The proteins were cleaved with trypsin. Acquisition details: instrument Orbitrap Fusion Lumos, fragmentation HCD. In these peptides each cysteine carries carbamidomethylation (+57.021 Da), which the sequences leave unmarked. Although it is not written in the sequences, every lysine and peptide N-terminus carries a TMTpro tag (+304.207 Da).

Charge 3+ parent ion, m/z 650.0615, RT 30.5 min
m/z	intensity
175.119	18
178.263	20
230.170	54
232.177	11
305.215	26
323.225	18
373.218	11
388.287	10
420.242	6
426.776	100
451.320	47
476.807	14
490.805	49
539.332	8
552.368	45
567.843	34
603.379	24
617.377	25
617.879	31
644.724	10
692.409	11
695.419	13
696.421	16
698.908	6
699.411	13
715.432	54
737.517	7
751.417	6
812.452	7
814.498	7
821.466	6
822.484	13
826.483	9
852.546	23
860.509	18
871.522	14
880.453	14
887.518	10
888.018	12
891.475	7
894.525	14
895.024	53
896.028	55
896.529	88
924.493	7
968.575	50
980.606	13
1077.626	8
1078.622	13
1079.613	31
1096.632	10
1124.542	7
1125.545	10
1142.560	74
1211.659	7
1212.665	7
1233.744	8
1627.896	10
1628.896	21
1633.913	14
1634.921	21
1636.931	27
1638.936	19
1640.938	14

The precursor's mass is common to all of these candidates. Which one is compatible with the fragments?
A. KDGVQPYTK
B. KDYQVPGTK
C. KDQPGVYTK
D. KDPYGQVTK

Candidate C: KDQPGVYTK. b and y ions matched in the spectrum: 11 for A, 8 for B, 18 for C and 8 for D.

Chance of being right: 99%
Peak identities: intact tag = 305.215, b2²⁺ = 426.776, y1 = 451.320, b3²⁺ = 490.805, b4²⁺ = 539.332, y2 = 552.368, b5²⁺ = 567.843, b6²⁺ = 617.377, b6²⁺ isotope = 617.879, b7²⁺ = 698.908, y3 = 715.432, b1 = 737.517, y4 = 814.498, b2 = 852.546, y5 = 871.522, y6 = 968.575, b3 = 980.606, y7-H2O = 1078.622, y7-NH3 = 1079.613, y7 = 1096.632, y8 = 1211.659, y8 isotope = 1212.665, b6 = 1233.744